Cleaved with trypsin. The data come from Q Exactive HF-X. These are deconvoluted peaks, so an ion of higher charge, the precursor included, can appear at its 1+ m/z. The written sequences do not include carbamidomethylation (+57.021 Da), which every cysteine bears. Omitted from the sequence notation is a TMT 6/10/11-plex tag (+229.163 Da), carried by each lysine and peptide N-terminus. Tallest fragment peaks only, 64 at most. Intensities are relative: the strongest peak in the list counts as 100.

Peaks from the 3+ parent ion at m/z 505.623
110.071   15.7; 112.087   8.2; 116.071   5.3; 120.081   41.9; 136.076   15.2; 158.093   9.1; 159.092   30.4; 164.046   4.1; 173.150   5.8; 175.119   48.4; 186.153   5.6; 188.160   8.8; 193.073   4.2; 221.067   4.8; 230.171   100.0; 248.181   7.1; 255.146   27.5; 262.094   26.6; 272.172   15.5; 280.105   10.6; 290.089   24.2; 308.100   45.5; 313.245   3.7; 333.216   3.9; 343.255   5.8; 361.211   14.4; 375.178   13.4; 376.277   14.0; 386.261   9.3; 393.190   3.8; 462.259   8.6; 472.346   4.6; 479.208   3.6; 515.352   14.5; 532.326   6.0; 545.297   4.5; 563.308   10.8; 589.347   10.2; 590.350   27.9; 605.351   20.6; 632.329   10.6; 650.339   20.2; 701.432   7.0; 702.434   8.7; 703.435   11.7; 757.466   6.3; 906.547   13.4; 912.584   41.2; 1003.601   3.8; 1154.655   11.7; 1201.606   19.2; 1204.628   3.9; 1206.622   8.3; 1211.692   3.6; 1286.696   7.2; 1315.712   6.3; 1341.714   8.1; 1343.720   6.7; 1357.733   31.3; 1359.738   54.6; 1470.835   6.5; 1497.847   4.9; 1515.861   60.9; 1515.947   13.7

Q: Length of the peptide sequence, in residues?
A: Peptide length = 8 residues.

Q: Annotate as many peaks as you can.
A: 230.17 tag ion | 175.12 y1 | 120.08 F immonium | 159.09 W immonium | 650.34 b4 | 515.35 y2-NH3 | 361.21 b1 | 1154.66 y7 | 563.31 b3 | 632.33 b4-H2O | 158.09 y1-NH3 | 462.26 b2 | 112.09 R-NH3 immonium | 701.43 y3-NH3 | 545.30 b3-H2O | 333.22 a1

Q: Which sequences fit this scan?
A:
1) MTTSFWKR	almost certain, 98%

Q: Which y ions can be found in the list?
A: y1 and y7.